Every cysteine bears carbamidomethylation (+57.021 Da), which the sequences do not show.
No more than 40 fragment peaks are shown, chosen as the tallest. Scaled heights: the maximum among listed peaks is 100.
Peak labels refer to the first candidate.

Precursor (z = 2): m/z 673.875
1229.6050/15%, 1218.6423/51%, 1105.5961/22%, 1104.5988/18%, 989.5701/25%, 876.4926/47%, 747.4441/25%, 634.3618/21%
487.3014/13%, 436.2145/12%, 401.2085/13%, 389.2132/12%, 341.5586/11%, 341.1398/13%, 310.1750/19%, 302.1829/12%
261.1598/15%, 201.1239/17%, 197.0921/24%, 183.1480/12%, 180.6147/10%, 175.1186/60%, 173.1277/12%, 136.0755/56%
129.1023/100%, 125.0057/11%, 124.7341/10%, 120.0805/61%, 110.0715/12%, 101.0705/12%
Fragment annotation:
imm F: 120.0805
y1: 175.1186
internal IF: 261.1598
b3-NH3: 341.1398
y5: 487.3014
y6: 634.3618
y7: 747.4441
y8: 876.4926
y9: 989.5701
y10: 1104.5988
y10 M+1: 1105.5961
y11: 1218.6423
First choice: KNDLEIFGVGVR
Confidence: 0.99
Calculated mass: 1345.7354 Da
Matched intensity: 50%
Bonds covered: 8 of 11
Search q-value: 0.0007
Taxon: Phaeodactylum tricornutum
Residues the ladder does not order: G8-V11

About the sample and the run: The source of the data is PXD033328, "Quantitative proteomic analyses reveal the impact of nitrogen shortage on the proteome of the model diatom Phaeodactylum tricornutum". organism=Phaeodactylum tricornutum. Conditions of this sample: strain: Pt1 CCMP2561; material: cells; time: 7 days. Peptides were generated by digestion with trypsin. Spectra were recorded on Q Exactive HF using HCD fragmentation.